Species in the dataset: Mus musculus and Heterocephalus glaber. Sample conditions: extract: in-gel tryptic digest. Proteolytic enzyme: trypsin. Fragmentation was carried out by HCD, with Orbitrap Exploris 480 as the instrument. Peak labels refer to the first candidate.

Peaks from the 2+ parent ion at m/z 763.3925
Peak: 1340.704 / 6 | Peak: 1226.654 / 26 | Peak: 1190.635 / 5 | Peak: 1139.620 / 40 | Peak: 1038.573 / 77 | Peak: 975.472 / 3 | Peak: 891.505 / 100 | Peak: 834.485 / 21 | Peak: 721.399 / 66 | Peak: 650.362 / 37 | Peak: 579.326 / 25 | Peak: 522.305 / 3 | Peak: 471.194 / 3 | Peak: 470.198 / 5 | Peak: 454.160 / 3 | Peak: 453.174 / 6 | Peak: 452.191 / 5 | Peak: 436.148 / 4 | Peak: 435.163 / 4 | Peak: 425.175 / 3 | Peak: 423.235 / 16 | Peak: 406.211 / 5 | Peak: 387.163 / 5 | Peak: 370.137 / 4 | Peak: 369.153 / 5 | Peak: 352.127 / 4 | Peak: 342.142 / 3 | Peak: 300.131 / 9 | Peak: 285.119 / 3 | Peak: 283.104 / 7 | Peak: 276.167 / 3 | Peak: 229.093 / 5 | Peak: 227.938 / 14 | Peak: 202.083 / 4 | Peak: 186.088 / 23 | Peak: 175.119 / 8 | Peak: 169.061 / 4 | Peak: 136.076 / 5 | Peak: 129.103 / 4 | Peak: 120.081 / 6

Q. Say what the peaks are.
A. Imm-F at 120.081, b2-NH3 at 169.061, y1 at 175.119, b2 at 186.088, NS internal at 202.083, NN internal at 229.093, y2 at 276.167, b3-NH3 at 283.104, b3 at 300.131, b4-H2O at 369.153, b4-NH3 at 370.137, b4 at 387.163, y3-NH3 at 406.211, y3 at 423.235, b5-H2O at 470.198, y4 at 522.305, y5 at 579.326, y6 at 650.362, y7 at 721.399, y8 at 834.485, y9 at 891.505, y10 at 1038.573, y11 at 1139.620, y12 at 1226.654, y13 at 1340.704

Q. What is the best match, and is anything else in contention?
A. ANNSTFGLAAGVFTR (confidence 0.99)